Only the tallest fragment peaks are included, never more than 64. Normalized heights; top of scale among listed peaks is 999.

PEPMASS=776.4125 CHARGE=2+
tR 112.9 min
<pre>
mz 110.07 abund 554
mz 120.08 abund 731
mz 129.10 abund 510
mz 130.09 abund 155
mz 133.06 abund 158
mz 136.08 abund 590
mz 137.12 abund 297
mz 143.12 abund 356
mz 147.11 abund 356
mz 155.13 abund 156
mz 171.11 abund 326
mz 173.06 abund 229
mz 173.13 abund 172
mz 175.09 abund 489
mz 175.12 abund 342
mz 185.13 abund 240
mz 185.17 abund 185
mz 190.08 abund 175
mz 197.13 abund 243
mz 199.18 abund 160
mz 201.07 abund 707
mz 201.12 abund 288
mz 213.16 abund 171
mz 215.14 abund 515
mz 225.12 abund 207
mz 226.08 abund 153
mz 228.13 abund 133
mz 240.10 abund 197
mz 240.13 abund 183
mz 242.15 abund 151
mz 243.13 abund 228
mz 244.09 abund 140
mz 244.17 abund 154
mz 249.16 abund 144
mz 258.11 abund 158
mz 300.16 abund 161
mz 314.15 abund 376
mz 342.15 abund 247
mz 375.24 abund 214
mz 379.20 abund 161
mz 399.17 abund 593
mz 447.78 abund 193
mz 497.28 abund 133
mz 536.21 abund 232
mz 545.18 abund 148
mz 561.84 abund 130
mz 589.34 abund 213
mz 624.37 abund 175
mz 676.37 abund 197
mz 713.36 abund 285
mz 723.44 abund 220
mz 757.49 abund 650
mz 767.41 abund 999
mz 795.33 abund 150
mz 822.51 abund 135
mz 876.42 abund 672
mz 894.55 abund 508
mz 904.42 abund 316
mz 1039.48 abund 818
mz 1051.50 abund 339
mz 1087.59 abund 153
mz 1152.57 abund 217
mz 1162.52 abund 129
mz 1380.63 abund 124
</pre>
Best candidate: [+42.0106]-SNADDLHGLLVLSR (likely)
Neutral mass: 1550.810 Da
Ions assigned: 110.07 is imm. H, 175.12 is y1+, 226.08 is b2-H2O+, 244.09 is b2+, 375.24 is y3+, 447.78 is y8++, 545.18 is b5+, 561.84 is y10++, 757.49 is y7+, 767.41 is p-H2O++, 795.33 is b7+, 894.55 is y8+

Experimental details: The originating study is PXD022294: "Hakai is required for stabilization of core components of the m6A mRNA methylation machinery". Source species: Drosophila melanogaster. The sample: strain: S2R+; material: cells; silac mix: Hakai knockdown (heavy) vs lacZ control knockdown (light), forward. The sample was digested using trypsin. Precursors were fragmented using HCD; instrument: Q Exactive Plus.